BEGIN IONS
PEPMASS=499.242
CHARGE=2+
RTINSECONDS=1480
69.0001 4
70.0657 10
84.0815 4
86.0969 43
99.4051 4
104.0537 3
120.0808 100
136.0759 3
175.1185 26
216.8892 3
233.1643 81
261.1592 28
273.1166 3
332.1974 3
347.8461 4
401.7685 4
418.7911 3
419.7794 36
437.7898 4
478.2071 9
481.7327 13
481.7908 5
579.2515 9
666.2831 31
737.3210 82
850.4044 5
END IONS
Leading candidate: FLASTGMDR
Assignment confidence: firm
Elemental formula: C42H68N12O14S
Monoisotopic mass: 996.4699 Da
Bond coverage: 6 of 8
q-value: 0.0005
Measured neutral mass: 996.469 Da
Matched peaks:
imm F: 120.08
y7: 737.32
a2: 233.16
imm L/I: 86.10
y6: 666.28
b2: 261.16
y1: 175.12
y4: 478.21
y5: 579.25
y8: 850.40
b3: 332.20
y2-NH3: 273.12
imm M: 104.05

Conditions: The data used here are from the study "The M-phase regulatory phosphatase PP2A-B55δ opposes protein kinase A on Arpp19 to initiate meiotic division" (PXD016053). Sample species: Xenopus laevis. The peptides result from digestion with trypsin. Instrument | Q Exactive Plus.